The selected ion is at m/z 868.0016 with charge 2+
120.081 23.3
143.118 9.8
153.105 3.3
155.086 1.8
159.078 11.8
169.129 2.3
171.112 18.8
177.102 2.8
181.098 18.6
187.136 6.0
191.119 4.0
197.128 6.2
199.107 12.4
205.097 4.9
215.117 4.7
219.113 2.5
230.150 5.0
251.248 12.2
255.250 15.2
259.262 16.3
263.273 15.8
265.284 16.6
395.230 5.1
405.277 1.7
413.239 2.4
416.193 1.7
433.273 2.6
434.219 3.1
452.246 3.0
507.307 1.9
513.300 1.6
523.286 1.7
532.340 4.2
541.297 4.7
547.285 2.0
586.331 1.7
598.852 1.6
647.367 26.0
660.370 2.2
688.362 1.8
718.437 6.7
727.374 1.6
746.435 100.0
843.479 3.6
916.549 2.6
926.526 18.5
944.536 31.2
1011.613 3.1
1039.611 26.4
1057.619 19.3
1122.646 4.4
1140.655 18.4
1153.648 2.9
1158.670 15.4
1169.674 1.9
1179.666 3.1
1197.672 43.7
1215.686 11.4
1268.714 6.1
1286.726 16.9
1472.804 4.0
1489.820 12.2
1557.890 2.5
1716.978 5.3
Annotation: 120.081: imm(F) | 143.118: int GI-CO | 159.078: int TG | 171.112: int GI | 177.102: int FG-CO | 181.098: int PT-H2O | 191.119: int AF-CO | 197.128: int VP | 199.107: int PT | 205.097: int FG | 219.113: int AF | 405.277: a1 | 413.239: int PTLT | 433.273: b1 | 532.340: b2 | 541.297: int PTLTGA | 647.367: b3 | 660.370: y7-H2O | 718.437: a4 | 746.435: b4 | 926.526: b6-H2O | 944.536: b6 | 1039.611: b7-H2O | 1057.619: b7 | 1140.655: b8-H2O | 1158.670: b8 | 1197.672: b9-H2O | 1215.686: b9 | 1268.714: b10-H2O | 1286.726: b10 | 1472.804: b12-H2O
First choice: [TMTpro]-QVDVPTLTGAFGIL (firm)
Modified residues: a TMTpro tag on the N-terminus
Mass error: -0.1 ppm
Intensity explained: 74%
Bond coverage: 9 of 13
Observed mass: 1733.989 Da
Termini: one end was not made by the enzyme

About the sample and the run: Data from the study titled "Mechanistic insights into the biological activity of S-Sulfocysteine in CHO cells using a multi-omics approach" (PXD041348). Sample from Cricetulus griseus. Recorded for this sample: run type: fraction series; strain: CHO-K1 GS; material: cells; extract: tryptic peptides, high pH reversed-phase fraction; fraction: fraction 3. Proteolysis: trypsin. MS used: timsTOF Pro.